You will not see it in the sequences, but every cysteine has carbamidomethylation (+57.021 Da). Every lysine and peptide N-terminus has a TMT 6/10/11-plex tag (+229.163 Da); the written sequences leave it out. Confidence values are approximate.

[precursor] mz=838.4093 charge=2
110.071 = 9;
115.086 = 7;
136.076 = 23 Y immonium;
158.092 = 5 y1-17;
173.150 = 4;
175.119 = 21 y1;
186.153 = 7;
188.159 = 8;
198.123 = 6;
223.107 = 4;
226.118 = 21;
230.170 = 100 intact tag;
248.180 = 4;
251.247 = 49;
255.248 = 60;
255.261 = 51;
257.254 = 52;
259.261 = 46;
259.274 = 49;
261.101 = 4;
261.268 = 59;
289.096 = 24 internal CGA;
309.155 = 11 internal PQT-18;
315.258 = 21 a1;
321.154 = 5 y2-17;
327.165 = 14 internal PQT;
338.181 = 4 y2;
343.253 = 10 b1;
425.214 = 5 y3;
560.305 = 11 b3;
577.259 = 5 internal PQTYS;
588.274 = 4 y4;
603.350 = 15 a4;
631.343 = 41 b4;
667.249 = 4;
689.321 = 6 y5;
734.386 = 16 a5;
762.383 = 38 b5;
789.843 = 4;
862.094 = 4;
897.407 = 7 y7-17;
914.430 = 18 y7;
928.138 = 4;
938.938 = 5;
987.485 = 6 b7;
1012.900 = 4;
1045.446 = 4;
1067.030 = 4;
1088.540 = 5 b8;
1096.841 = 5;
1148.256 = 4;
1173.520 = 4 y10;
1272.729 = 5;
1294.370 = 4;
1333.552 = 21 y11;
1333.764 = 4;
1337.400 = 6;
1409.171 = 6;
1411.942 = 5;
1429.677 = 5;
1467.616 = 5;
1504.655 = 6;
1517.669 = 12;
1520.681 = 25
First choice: ICGAMPQTYSYR
Conf.: very strong, 99%
Other candidates: none close
Modifications: only the fixed ones
Chemical formula: C70[13C]4H115N18[15N]O21S2
Calculated mass: 1674.8061 Da
Precursor error: -1.2 ppm
Matched intensity: 44%
Protein match: NADH dehydrogenase (Ubiquinone) 1 alpha subcomplex subunit 5 (MGAL_10B064617, A0A8B6FVU5)
Position in protein: 47-58
Observed mass: 1674.804 Da
Residues whose order the peaks leave open: P6-Q7

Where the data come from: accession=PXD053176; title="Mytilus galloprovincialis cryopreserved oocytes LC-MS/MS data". Sample species: Mytilus galloprovincialis. Recorded for this sample: material: oocytes; multiplexed conditions: seawater control, DMSO 1.5 M, ethylene glycol 1.5 M, each cryoprotectant with flash freezing or monitored slow freezing; fraction: 5. Digestion: trypsin. Acquisition instrument: LTQ Orbitrap Elite.